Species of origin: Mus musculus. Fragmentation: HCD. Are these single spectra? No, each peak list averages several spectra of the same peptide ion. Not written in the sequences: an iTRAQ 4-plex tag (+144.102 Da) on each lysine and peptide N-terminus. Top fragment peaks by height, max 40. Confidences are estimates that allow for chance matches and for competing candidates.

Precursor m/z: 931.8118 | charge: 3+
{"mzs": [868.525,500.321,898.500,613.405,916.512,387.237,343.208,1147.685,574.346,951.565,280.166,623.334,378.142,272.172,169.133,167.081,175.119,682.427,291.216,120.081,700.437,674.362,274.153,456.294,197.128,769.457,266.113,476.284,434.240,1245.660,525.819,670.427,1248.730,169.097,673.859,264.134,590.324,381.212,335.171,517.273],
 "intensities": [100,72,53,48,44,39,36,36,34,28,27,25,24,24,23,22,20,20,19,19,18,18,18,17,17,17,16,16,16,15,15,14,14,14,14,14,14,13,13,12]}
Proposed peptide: ELILSSEPS[Phospho]PAVTPVT[Phospho]PTTLIAPR 0.95
PTMs: phosphorylation on S9 and phosphorylation on T16
Source protein: Sorting nexin-2 (Snx2, Q9CWK8)
Protein's organism: Mus musculus
Annotation:
y8+ 868.53
b3+ 500.32
b7-H2O+ 898.50
b4+ 613.41
b7+ 916.51
b2+ 387.24
y3+ 343.21
y11-H3PO4+ 1147.69
y11-H3PO4++ 574.35
y9-H3PO4+ 951.57
y11++ 623.33
internal-PVT[Phospho] 378.14
y2+ 272.17
internal-PV-CO 169.13
y1+ 175.12
b5-H2O+ 682.43
b5+ 700.44
y12++ 13C 674.36
b1+ 274.15
y4+ 456.29
internal-PV 197.13
b6-H2O+ 769.46
y9-H3PO4++ 476.28
y11+ 1245.66
y10-H3PO4++ 525.82
y6+ 670.43
y12-H3PO4+ 1248.73
internal-PA 169.10
y12++ 673.86